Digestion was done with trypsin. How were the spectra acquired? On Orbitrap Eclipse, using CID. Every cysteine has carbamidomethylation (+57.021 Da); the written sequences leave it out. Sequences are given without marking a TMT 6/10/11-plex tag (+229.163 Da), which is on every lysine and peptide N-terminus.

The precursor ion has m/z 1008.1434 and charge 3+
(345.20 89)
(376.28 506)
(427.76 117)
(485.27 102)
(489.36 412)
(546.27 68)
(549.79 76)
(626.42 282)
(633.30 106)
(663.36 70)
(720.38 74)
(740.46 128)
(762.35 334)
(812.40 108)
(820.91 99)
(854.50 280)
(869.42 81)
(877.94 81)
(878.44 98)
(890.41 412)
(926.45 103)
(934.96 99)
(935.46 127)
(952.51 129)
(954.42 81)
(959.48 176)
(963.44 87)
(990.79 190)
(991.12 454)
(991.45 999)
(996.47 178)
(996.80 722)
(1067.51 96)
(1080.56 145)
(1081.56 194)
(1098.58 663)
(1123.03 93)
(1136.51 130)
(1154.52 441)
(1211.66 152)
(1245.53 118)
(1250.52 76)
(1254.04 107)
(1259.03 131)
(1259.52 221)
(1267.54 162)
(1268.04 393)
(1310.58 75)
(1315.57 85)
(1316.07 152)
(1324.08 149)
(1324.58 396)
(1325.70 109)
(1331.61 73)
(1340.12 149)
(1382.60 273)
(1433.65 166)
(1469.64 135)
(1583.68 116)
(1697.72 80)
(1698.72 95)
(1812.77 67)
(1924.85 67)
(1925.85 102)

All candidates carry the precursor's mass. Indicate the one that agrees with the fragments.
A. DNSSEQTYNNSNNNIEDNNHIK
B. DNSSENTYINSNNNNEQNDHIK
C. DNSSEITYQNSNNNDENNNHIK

Candidate A.

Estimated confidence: 99%
Fragment ions: 991.45 is b(7), 1098.58 is y(7), 376.28 is y(1), 1154.52 is b(8), 489.36 is y(2), 890.41 is b(6), 1324.58 is b(21)^2+ isotope, 1268.04 is b(20)^2+ isotope, 762.35 is b(5), 626.42 is y(3), 854.50 is y(5), 1382.60 is b(10), 1259.52 is b(20)-NH3^2+ isotope, 1081.56 is y(7)-NH3, 1267.54 is b(20)^2+, 1211.66 is y(8), 1316.07 is b(21)-NH3^2+ isotope, 1324.08 is b(21)^2+, 1080.56 is y(7)-H2O, 1469.64 is b(11), 1259.03 is b(20)-NH3^2+, 1136.51 is b(8)-H2O, 952.51 is y(6)-NH3, 740.46 is y(4), 935.46 is y(14)^2+ isotope, 427.76 is y(5)^2+, 1583.68 is b(12), 1325.70 is y(9), 812.40 is y(12)-NH3^2+, 633.30 is b(4), 926.45 is y(14)-NH3^2+, 485.27 is y(6)^2+, 1925.85 is b(15) isotope, 820.91 is y(12)^2+, 934.96 is y(14)^2+, 878.44 is y(13)^2+ isotope, 1698.72 is b(13) isotope, 345.20 is b(1), 1315.57 is b(21)-NH3^2+, 869.42 is y(13)-NH3^2+, 877.94 is y(13)^2+, 1697.72 is b(13), 549.79 is y(7)^2+, 720.38 is y(10)^2+, 663.36 is y(9)^2+, 546.27 is b(3), 1924.85 is b(15)